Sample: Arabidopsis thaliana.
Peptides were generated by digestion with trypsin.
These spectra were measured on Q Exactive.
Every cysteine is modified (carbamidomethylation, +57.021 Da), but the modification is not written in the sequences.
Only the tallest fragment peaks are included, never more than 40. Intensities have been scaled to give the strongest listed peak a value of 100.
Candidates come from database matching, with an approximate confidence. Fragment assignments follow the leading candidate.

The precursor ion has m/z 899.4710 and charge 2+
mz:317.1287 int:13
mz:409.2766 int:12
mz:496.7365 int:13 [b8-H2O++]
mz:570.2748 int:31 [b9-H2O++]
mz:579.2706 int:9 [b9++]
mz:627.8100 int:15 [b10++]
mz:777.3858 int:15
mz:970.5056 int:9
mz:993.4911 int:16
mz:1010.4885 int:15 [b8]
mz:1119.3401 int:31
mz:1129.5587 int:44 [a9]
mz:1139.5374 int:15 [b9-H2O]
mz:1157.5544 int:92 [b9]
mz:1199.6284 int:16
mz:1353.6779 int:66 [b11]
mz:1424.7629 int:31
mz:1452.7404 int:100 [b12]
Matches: {"RMPTFFETFPVVLVD": "highly likely, 85%", "none of these": "less likely, 15%"}
Formula: C86H128N18O22S
Monoisotopic mass: 1796.9171 Da
Intensity explained: 74%
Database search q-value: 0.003
Source protein: Photosystem II CP47 reaction center protein (psbB, P56777)
Organism: Arabidopsis thaliana
Precursor neutral mass: 1796.927 Da
Stretches of unproven order: R1-T8, L13-D15